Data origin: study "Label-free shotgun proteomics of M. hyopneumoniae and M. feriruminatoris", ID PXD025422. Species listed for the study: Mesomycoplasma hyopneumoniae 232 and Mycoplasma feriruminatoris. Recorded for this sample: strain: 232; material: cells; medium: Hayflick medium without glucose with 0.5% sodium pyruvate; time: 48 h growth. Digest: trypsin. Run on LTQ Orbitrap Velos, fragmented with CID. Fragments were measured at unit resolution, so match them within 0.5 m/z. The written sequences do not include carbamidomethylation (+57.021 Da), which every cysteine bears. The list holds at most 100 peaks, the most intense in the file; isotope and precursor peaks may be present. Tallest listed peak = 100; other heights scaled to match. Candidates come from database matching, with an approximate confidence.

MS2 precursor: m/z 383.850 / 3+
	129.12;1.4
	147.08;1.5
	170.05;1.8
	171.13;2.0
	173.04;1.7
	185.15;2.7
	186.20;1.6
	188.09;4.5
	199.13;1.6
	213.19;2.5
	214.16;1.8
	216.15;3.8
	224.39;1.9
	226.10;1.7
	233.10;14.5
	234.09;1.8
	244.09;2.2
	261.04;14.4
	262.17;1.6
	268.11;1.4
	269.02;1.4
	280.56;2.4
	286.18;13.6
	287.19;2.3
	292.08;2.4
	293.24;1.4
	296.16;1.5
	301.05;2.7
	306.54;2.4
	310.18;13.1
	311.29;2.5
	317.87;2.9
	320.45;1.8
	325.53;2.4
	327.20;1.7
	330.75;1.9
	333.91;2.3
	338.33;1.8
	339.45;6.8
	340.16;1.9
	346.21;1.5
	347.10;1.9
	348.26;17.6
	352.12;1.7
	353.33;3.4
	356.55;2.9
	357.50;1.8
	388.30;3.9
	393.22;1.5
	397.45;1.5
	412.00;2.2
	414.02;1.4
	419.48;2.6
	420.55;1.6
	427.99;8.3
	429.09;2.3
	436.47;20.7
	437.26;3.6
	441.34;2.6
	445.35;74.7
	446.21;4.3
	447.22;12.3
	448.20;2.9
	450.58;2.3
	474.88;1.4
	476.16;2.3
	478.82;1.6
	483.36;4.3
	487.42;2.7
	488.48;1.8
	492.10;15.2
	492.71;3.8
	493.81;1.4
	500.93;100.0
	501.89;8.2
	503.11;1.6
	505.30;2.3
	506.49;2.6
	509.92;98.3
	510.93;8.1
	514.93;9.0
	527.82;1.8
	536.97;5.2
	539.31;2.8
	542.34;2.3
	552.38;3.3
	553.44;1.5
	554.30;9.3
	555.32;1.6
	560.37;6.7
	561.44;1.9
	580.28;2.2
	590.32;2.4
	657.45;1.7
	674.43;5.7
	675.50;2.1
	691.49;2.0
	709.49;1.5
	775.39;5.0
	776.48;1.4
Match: MENTNLHYK
Estimated confidence: high, 99%
Close rivals: none found
Formula: C49H76N14O16S
Matched intensity: 60%
Cleavages seen: 7 of 8
Residues whose order the peaks leave open: Y8-K9
Fragment annotation:
310.18  y(2)
447.22  y(3)
560.37  y(4)
674.43  y(5)
775.39  y(6)
388.30  y(6)++
445.35  y(7)++
509.92  y(8)++
261.04  b(2)
476.16  b(4)
590.32  b(5)
436.47  y(7)-H2O++
500.93  y(8)-H2O++
233.10  a(2)
448.20  y(3) isotope
561.44  y(4) isotope
675.50  y(5) isotope
776.48  y(6) isotope